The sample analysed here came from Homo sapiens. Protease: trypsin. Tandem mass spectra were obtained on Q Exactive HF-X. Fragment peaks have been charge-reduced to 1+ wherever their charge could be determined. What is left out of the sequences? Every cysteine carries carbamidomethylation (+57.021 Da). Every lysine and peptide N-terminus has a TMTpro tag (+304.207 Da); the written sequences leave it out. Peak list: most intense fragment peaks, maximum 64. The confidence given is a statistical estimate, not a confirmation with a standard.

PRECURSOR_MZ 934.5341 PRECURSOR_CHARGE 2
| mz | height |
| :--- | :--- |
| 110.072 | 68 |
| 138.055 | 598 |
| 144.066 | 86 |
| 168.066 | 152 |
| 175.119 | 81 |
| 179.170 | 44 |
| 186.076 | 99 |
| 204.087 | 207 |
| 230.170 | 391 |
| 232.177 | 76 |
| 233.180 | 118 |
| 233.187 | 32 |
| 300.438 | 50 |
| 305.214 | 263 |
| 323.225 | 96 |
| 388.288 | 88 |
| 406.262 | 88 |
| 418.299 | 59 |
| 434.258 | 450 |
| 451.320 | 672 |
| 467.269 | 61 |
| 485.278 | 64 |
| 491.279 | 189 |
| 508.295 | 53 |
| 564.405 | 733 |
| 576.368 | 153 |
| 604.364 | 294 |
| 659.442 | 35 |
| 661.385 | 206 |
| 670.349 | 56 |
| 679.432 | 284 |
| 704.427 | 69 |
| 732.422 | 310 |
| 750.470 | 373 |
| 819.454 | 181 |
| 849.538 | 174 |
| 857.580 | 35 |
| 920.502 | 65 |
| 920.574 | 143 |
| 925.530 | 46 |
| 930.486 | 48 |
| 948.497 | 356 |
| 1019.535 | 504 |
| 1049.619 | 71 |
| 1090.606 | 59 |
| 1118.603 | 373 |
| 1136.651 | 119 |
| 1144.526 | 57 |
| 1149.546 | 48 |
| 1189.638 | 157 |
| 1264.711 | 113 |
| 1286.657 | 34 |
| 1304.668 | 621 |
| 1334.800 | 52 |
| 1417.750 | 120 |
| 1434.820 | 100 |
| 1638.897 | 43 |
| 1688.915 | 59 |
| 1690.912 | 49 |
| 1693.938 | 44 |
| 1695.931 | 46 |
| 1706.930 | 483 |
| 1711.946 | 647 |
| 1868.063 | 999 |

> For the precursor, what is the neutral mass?
With 1.00728 as the proton mass, (m/z − 1.00728) × 2 = 1867.054 Da.

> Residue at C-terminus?
Lysine [K].

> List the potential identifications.
EGLGASEAVADIK - firm

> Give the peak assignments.
305.21,intact tag
406.26,a1
434.26,b1
451.32,y1
491.28,b2
564.41,y2
576.37,a3
604.36,b3
661.39,b4
679.43,y3
704.43,a5
732.42,b5
750.47,y4
819.45,b6
849.54,y5
920.50,a7
920.57,y6
925.53,prec-H2O++
930.49,b7-H2O
948.50,b7
1019.54,b8
1049.62,y7
1090.61,a9
1118.60,b9
1136.65,y8
1189.64,b10
1264.71,y10
1286.66,b11-H2O
1304.67,b11
1417.75,b12
1434.82,y12
1868.06,prec

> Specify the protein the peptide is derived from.
Nitric oxide-associated protein 1 (NOA1, Q8NC60), residues 612 to 624.

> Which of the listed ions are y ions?
y1, y2, y3, y4, y5, y6, y7, y8, y10 and y12.

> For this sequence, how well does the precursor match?
The mass error is -0.6 ppm, as the calculated m/z is 934.5347.